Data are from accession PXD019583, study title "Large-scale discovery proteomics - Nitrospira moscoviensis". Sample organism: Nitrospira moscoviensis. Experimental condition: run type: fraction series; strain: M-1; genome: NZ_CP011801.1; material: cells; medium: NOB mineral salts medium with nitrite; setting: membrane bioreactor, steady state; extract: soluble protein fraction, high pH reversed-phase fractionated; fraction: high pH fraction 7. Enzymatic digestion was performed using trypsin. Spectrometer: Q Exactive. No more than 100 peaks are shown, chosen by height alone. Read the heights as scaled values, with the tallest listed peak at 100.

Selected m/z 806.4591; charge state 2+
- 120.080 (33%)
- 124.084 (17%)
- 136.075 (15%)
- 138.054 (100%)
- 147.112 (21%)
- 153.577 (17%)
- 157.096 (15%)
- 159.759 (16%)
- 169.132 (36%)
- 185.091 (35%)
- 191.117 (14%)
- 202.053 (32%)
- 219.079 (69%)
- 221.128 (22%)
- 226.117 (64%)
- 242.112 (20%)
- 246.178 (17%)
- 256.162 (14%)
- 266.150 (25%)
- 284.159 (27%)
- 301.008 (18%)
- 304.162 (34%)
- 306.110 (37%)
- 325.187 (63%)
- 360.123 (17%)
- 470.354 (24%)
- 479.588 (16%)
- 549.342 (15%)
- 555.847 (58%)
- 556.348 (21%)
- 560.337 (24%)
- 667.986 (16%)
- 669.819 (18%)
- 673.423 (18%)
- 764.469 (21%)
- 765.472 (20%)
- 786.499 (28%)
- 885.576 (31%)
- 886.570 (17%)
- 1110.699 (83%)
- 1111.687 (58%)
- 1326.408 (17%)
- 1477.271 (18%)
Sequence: AM[Oxidation]SPVPQVLLNVTVK, probability 0.99
Modifications: oxidation on M2
Elemental formula: C72H126N18O21S
Monoisotopic mass: 1610.9066 Da
Mass error: -1.8 ppm
Intensity explained: 42%
Cleavages seen: 9 of 14
Measured neutral mass: 1610.904 Da
Peaks accounted for:
- 147.11: y1
- 246.18: y2
- 560.34: y5
- 673.42: y6
- 786.50: y7
- 885.58: y8
- 1110.70: y10
- 555.85: y10^2
- 219.08: b2
- 306.11: b3
- 242.11: b3-CH4SO
- 266.15: int. SPV-H2O
- 284.16: int. SPV
- 325.19: int. VPQ
- 556.35: y10^2+i